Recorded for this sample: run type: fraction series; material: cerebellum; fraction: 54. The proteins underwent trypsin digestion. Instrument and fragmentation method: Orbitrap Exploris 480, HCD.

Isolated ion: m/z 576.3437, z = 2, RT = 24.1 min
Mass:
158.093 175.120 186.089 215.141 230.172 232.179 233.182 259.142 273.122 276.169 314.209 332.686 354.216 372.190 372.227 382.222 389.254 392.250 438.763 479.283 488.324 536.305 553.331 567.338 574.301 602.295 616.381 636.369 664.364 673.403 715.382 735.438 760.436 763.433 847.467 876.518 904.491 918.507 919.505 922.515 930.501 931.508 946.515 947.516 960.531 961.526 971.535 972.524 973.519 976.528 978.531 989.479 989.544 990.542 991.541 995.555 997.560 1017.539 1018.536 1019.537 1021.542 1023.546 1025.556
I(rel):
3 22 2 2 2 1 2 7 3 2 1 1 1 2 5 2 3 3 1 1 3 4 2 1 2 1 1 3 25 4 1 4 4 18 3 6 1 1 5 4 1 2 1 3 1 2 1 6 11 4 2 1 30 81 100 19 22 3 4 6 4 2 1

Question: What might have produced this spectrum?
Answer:
#1 [TMTpro]-SSGQVLTR, 99%

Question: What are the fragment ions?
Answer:
ion	m/z
y1-NH3	158.093
y1	175.120
y2-NH3	259.142
int. SGQ	273.122
y2	276.169
int. VLT	314.209
int. SGQV	372.190
y3-NH3	372.227
y3	389.254
b1	392.250
b2	479.283
y4	488.324
b3	536.305
precursor-H2O++	567.338
y5	616.381
a4	636.369
b4	664.364
y6	673.403
a5	735.438
y7	760.436
b5	763.433
b6	876.518
b7-NH3	960.531
b7-NH3 M+1	961.526

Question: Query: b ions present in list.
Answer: b1, b2, b3, b4, b5 and b6.

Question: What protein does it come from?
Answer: SURP and G-patch domain-containing protein 2 (Sugp2, Q8CH09), residues 196 to 203.